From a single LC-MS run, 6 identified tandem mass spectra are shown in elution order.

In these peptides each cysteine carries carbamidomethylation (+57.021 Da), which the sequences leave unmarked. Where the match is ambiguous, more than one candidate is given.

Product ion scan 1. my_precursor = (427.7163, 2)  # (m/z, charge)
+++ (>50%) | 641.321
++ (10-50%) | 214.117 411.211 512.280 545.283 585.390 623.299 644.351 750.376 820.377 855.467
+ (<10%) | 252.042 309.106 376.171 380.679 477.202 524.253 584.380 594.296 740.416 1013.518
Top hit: NVETYTK (prob. 90%)
Precursor error: -0.1 ppm; Backbone bonds with an ion: 2 of 6; Precursor neutral mass: 853.418 Da
Assignments:
- 641.321: y5
- 512.280: y4
- 623.299: y5-H2O
- 214.117: b2

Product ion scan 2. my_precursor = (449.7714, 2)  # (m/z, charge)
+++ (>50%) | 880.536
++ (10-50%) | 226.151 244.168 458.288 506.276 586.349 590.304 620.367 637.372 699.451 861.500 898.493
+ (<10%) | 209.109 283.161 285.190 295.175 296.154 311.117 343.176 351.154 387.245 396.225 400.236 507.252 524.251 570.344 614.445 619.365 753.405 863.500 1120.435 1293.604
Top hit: QALQTLPK (prob. 90%)
Precursor error: -0.1 ppm; Backbone bonds with an ion: 3 of 7; From protein: Mitochondrial import inner membrane translocase subunit TIM14 (dnajc19.L, A3KNF5); Precursor neutral mass: 897.528 Da
Assignments:
- 244.168: y2
- 586.349: y5
- 699.451: y6
- 637.372: b6-H2O
- 285.190: a3
- 295.175: b3-H2O

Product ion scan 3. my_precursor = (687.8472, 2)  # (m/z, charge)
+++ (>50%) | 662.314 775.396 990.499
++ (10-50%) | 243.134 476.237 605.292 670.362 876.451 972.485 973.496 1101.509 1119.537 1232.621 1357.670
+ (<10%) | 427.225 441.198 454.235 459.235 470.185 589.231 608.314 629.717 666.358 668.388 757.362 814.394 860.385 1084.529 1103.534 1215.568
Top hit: AALENTLGETEAR (prob. 99%)
Precursor error: +0.9 ppm; Backbone bonds with an ion: 7 of 12; Precursor neutral mass: 1373.680 Da
Assignments:
- 662.314: y6
- 990.499: y9
- 775.396: y7
- 876.451: y8
- 1119.537: y10
- 605.292: y5
- 243.134: internal LE
- 1232.621: y11
- 1101.509: y10-H2O
- 972.485: y9-H2O

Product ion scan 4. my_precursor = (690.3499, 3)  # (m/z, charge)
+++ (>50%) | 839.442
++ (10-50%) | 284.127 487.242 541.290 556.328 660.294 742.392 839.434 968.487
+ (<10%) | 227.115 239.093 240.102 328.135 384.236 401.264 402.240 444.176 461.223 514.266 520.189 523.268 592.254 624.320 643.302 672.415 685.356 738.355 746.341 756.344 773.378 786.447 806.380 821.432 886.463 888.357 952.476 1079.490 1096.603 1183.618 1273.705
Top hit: STGQSAQLLSQEPGEPQGVR (prob. 90%)
Precursor error: +4.5 ppm; Backbone bonds with an ion: 8 of 19; From protein: Nuclear pore complex protein Nup93 (nup93, Q7ZX96); Precursor neutral mass: 2068.028 Da
Assignments:
- 839.434: y8
- 556.328: y5
- 968.487: y9
- 742.392: y7
- 660.294: b7
- 886.463: b9
- 756.344: b8-NH3
- 685.356: y6
- 773.378: b8
- 444.176: b5-NH3
- 821.432: y8-H2O

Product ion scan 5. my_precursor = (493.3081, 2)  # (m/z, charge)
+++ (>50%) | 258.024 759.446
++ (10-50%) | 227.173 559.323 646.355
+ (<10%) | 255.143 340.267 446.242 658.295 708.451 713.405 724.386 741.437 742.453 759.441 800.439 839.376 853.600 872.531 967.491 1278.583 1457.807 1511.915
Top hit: IILSLSSPR (prob. 99%)
Precursor error: +4.9 ppm; Backbone bonds with an ion: 5 of 8; Precursor neutral mass: 984.602 Da
Assignments:
- 646.355: y6
- 559.323: y5
- 227.173: b2
- 872.531: y8
- 446.242: y4
- 255.143: y2-NH3
- 759.441: y7
- 340.267: b3
- 741.437: y7-H2O

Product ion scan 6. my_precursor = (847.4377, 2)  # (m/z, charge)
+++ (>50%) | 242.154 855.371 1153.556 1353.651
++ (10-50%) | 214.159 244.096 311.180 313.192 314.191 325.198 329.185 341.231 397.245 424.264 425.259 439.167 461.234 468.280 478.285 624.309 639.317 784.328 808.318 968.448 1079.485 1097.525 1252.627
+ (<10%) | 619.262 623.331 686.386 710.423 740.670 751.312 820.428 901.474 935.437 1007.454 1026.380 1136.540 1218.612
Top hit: GALVTVGQLACYDQAK (prob. 90%)
Precursor error: +6.1 ppm; Backbone bonds with an ion: 7 of 15; From protein: Mitochondrial dicarboxylate carrier (XELAEV_18043757mg, A0A974H351); Precursor neutral mass: 1692.861 Da
Assignments:
- 855.371: y7
- 1353.651: y12
- 242.154: b3
- 784.328: y6
- 461.234: y4
- 968.448: y8
- 214.159: a3
- 329.185: y3-NH3
- 1079.485: y9-NH3
- 624.309: y5

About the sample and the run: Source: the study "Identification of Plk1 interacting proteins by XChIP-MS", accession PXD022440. Sample organism: Xenopus laevis. The study asks which chromatin-bound and nuclear proteins interact with Polo-like kinase 1 during unperturbed DNA replication in Xenopus egg extracts. Sperm nuclei replicated in extract for 15 or 60 minutes were cross-linked, their chromatin was sheared, and it was immunoprecipitated with anti-Plk1 or pre-immune control serum before shotgun proteomics. Formaldehyde cross-linked nuclei, sonication, immunoprecipitation with anti-Plk1 or pre-immune serum on protein A Sepharose, short SDS-PAGE, in-gel trypsin digestion; nanoRSLC C18 75 cm, 180 min gradient, TripleTOF 4600, DDA top 20 CID. Conditions of this sample: material: chromatin immunoprecipitate from sperm nuclei replicated in egg extract; extract: formaldehyde cross-linked chromatin immunoprecipitation, in-gel tryptic digest. Cleaved with trypsin. Instrument used: TripleTOF 4600.